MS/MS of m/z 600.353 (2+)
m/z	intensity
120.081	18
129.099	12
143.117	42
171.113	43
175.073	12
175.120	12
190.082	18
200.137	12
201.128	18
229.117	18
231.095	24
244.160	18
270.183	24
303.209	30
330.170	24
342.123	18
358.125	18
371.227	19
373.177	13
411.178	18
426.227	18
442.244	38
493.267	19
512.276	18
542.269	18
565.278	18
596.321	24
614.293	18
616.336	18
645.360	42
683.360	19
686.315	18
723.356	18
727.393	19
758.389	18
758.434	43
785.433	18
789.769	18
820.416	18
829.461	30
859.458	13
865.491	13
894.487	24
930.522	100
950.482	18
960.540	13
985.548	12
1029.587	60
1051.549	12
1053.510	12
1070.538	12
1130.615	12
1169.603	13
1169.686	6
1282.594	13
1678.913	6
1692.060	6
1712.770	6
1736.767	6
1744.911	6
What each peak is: {"y6": 645.360, "y7": 758.434, "y8": 829.461, "y9": 930.522, "y10": 1029.587, "b2": 171.113, "b3": 270.183, "b4": 371.227, "b9-H2O": 865.491, "a2": 143.117}
Matches:
* AVVTAIEQAIGK	strong
Modified residues: none; Molecular formula: C53H94N14O17; Calculated monoisotopic mass: 1198.6921 Da; Intensity explained: 34%; Cleavages seen: 5 of 11; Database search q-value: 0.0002

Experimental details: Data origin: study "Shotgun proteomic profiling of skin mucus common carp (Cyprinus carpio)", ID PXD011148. Sample source (organism): Cyprinus carpio. Recorded for this sample: material: skin mucus; treatment: non-exposed control; group: non-exposed control. Peptides were generated by digestion with trypsin. Analysis was carried out on TripleTOF 5600.